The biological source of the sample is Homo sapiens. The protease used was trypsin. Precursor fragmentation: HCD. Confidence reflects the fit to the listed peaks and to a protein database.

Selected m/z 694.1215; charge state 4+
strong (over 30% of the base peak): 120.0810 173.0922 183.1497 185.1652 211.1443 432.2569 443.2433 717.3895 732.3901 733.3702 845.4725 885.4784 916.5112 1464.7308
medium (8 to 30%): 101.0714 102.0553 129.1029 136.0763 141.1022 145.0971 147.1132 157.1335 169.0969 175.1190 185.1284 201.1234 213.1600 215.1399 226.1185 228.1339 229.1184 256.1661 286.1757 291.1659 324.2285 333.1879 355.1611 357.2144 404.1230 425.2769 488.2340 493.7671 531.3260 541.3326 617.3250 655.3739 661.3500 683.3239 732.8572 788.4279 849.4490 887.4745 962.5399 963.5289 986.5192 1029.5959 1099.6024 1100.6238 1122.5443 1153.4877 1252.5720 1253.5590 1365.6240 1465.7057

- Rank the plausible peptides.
  VIDVDHGIIC[+57.0215]ENVPIITPAGEVVASR, confident

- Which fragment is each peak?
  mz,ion
102.0553,imm E
141.1022,internal PA-CO
169.0969,internal PA
175.1190,y1
183.1497,internal PI-CO
185.1652,a2
201.1234,internal ID-CO
211.1443,internal PI
213.1600,b2
215.1399,internal IT
226.1185,internal PAG
229.1184,internal ID
324.2285,internal PII
333.1879,y3
355.1611,internal PAGE
357.2144,internal VVAS
404.1230,internal C[+57.0215]EN
425.2769,internal PIIT
432.2569,y4
443.2433,y9(2+)
493.7671,y10(2+)
531.3260,y5
655.3739,y13(2+)
683.3239,b12(2+)
717.3895,y7
732.8572,b13(2+)
788.4279,y8
849.4490,b8
885.4784,y9
962.5399,b9
986.5192,y10
1099.6024,y11
1464.7308,b13

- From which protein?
  ATP-binding cassette sub-family D member 2 (ABCD2, Q9UBJ2), residues 471 to 496.